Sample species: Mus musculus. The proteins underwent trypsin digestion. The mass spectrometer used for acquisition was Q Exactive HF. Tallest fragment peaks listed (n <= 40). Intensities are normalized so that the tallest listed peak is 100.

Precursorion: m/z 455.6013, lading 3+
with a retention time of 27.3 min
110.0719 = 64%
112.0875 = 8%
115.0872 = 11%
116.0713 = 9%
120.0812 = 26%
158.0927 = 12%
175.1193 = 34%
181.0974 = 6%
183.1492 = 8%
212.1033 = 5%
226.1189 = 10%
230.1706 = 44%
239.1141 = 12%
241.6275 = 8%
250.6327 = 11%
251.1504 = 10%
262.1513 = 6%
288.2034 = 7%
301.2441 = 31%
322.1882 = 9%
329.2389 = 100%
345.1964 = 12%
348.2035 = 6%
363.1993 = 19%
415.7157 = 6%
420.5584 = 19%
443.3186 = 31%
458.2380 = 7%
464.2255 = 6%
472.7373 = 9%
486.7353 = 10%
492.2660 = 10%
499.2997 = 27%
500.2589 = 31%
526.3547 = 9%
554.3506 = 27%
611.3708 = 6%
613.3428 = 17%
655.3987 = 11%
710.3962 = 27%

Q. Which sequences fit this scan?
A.
#1 [TMT6plex]-VPQTPLHTSR [99%]

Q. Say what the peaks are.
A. 175.12 y1 | 262.15 y2 | 363.20 y3 | 500.26 y4 | 250.63 y4++ | 613.34 y5 | 710.40 y6 | 329.24 b1 | 554.35 b3 | 655.40 b4 | 158.09 y1-NH3 | 241.63 y4-H2O++ | 301.24 a1 | 526.35 a3 | 226.12 internal PQ | 239.11 internal HT | 251.15 internal LH | 348.20 internal PLH | 110.07 imm H | 112.09 imm R-NH3 | 230.17 tag ion

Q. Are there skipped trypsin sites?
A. No.

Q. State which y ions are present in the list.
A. y1, y2, y3, y4, y5 and y6.

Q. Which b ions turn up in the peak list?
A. b1, b3 and b4.